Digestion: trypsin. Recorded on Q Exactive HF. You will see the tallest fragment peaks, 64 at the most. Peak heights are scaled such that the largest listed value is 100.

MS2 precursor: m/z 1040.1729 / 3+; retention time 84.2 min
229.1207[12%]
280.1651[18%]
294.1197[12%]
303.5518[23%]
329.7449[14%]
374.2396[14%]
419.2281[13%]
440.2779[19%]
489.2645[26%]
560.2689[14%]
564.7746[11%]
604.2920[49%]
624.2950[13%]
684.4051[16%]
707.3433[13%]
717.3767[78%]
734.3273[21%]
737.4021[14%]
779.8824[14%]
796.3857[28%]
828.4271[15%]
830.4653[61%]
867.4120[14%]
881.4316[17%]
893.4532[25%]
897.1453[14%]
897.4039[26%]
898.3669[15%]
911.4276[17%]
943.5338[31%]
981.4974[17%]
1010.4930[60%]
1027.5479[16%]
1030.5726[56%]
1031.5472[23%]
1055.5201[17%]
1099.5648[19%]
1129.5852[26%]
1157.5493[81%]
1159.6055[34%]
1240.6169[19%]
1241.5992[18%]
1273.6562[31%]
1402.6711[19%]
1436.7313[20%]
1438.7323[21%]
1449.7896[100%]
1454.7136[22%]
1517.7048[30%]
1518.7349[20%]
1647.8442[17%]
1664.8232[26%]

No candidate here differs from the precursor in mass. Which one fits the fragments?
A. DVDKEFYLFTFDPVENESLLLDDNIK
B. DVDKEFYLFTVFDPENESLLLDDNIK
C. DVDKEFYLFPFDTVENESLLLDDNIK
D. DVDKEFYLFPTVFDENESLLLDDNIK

D.

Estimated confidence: confident, 99%
Assigned peaks:
m/z 1157.55: b_9
m/z 717.38: y_6
m/z 830.47: y_7
m/z 1010.49: b_8
m/z 1030.57: y_9
m/z 604.29: y_5
m/z 1159.61: y_10
m/z 943.53: y_8
m/z 1273.66: y_11
m/z 1517.70: y_13
m/z 1664.82: y_14
m/z 897.40: b_7
m/z 489.26: y_4
m/z 1454.71: b_12
m/z 734.33: b_6
m/z 1436.73: b_12-H2O
m/z 981.50: y_17++
m/z 374.24: y_3
m/z 560.27: int(PTVFD)